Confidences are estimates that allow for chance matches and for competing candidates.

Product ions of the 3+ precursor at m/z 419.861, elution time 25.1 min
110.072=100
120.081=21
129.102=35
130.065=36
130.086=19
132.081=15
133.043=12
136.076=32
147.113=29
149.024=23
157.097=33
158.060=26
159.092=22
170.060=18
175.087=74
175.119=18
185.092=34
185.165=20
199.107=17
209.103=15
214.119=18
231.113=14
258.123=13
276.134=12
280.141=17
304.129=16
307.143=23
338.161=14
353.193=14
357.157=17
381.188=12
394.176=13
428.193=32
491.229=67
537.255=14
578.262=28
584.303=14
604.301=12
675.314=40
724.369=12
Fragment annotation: 147.113 is y1; 307.143 is y2; 394.176 is y3; 491.229 is y4; 578.262 is y5; 675.314 is y6; 338.161 is y6(2+); 304.129 is b2; 129.102 is y1-H2O; 130.086 is y1-NH3; 357.157 is b3-H2O; 428.193 is b4-H2O; 175.087 is a1; 276.134 is a2; 157.097 is int(PS-CO); 185.092 is int(PS); 209.103 is int(AH); 280.141 is int(AAH); 381.188 is int(TAAH); 110.072 is immonium H; 133.043 is immonium C(cam); 159.092 is immonium W
Proposed peptide: W[+15.9949]TAAHPSPSC[+57.0215]K - likely, 65%

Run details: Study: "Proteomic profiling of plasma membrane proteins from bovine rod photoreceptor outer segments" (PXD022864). Species in the dataset: Bos taurus and Mus musculus. Sample conditions: material: retina serial section; section number: 2. The proteins had been digested by trypsin. MS/MS on Q Exactive HF, fragmentation by HCD.